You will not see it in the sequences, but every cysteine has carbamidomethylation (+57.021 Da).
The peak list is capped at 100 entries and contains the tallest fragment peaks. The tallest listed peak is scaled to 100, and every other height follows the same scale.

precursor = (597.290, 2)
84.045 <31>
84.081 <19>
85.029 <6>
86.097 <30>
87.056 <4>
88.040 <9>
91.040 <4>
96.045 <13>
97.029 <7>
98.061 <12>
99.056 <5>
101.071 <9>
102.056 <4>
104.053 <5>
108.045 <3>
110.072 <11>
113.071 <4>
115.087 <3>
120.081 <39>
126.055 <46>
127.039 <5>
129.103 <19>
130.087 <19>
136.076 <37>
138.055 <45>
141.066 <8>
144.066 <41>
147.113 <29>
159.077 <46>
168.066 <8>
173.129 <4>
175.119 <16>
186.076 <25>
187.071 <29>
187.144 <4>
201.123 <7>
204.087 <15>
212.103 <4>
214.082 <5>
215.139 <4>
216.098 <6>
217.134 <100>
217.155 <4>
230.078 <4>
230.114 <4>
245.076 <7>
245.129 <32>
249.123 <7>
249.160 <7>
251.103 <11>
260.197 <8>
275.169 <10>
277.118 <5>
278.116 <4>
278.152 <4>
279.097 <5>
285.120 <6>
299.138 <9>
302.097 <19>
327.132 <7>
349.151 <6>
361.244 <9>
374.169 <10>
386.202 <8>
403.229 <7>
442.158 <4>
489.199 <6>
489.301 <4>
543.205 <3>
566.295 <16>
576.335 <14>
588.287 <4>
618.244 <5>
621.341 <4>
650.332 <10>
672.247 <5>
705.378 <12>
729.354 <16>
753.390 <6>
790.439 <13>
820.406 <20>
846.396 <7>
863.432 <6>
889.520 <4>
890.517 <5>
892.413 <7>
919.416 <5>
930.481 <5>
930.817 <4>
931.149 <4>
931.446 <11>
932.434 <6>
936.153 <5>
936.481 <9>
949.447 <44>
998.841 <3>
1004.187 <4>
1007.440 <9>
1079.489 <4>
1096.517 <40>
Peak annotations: {"y1+ +K": 147.11, "y2+ +L": 260.20, "y3+ +T": 361.24, "y4+ +Q": 489.30, "y5+ +S": 576.34, "y6+ +E": 705.38, "y7+ +D": 820.41, "y8+ +E": 949.45, "y9+ +F": 1096.52, "b2+ +PF": 245.13, "b3+ +E": 374.17, "b4+ +D": 489.20, "b5+ +E": 618.24, "y1-H2O+": 129.10, "y1-NH3+": 130.09, "y8-H2O+": 931.45, "y9-NH3+": 1079.49, "a2+": 217.13, "p-H2O++": 588.29, "immonium E-H2O": 84.05, "immonium K-NH3": 84.08, "immonium L/I": 86.10, "immonium D": 88.04, "immonium Q": 101.07, "immonium E": 102.06, "immonium F": 120.08}
Match: PFEDESQTLK 0.99
Mods: none
Elemental formula: C52H80N12O20
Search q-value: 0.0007

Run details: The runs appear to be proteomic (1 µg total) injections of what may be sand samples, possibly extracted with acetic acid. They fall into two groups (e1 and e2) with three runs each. The digesting enzyme was trypsin. Precursors were fragmented using HCD.